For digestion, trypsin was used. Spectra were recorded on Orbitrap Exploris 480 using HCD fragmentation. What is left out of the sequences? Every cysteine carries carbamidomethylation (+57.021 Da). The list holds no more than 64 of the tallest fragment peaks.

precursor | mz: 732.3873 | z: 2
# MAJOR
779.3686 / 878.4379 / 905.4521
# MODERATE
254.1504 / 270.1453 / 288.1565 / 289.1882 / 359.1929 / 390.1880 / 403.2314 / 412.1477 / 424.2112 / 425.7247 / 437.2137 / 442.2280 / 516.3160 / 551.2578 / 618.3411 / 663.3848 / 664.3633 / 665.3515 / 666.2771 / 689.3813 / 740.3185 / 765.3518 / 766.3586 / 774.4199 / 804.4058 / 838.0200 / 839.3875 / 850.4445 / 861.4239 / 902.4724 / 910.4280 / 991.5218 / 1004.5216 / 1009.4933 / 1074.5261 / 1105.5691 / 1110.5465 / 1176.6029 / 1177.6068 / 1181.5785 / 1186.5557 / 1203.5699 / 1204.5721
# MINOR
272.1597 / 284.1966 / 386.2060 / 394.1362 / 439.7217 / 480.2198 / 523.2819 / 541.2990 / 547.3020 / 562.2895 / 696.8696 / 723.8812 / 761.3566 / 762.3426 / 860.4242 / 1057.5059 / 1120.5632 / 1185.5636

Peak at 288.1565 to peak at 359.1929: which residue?
Peak-to-peak difference 71.0364; matches alanine (A), residue mass 71.0371.

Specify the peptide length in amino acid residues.
14 residues long.

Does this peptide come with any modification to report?
No, there is none to report.

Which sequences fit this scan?
1) STVATVTDAAQMLR (strong, 90%)

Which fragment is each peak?
ion	m/z
y8	905.45
b3-H2O	270.15
y10	1105.57
y9	1004.52
y11 iso1	1177.61
y11	1176.60
y7	804.41
y6	689.38
b5-H2O	442.23
int(TVA-H2O)	254.15
b3	288.16
y5	618.34
b4	359.19
int(TVA)	272.16
y4	547.30
b6-H2O	541.30

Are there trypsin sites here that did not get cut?
None were missed.

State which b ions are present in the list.
b3 and b4.

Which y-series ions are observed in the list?
y4, y5, y6, y7, y8, y9, y10 and y11.

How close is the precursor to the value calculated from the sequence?
m/z (calc) = 732.3798; error = +10.3 ppm.